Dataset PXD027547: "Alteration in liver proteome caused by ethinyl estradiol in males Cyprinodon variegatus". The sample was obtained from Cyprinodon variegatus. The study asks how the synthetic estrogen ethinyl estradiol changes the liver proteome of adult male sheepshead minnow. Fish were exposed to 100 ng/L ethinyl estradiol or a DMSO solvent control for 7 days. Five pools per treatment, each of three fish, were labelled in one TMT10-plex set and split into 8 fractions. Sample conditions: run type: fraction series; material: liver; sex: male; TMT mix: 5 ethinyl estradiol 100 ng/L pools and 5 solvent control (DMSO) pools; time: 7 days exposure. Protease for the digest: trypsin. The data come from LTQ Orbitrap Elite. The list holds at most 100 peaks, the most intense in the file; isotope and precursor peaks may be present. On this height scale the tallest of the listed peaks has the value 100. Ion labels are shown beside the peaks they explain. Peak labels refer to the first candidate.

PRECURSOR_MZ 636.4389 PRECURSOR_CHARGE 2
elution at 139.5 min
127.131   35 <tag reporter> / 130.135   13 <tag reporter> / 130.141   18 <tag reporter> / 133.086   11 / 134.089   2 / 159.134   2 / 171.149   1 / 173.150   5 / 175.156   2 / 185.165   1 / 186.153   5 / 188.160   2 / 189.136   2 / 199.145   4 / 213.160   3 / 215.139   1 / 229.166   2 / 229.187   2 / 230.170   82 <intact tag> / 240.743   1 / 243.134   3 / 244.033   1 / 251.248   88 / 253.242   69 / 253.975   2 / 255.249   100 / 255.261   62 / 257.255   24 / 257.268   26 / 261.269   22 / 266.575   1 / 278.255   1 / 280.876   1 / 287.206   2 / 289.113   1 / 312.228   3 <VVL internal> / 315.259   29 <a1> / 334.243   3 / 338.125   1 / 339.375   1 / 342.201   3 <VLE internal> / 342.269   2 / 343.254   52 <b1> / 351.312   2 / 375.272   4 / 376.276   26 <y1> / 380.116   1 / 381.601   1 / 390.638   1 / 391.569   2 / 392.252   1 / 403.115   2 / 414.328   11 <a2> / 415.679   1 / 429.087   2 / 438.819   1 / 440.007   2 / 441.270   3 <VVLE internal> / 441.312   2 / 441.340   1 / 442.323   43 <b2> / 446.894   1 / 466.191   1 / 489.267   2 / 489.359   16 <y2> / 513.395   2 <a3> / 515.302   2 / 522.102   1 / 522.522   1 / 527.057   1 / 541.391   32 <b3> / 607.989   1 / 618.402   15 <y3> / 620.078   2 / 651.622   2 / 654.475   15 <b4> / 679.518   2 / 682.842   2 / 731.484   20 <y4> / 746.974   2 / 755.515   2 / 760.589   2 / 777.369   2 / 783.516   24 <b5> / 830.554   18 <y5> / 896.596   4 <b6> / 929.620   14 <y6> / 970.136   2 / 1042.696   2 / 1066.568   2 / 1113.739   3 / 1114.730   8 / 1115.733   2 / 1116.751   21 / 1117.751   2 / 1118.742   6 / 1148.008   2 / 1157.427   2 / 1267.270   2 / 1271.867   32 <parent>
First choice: (tmt)-LVVLEIK(tmt)
ID confidence: very high, 99%
Mods: a TMT 6/10/11-plex tag on the N-terminus and a TMT 6/10/11-plex tag on K7; Chemical formula: C55[13C]8H112N10[15N]2O14; Calculated monoisotopic mass: 1270.8630 Da; Precursor error: +0.2 ppm; Intensity explained: 48%; Backbone bonds with an ion: 6 of 6; Protein: Cofilin-2-like (A0A3Q2D7M3); Protein's organism: Cyprinodon variegatus; Residues whose order the peaks leave open: none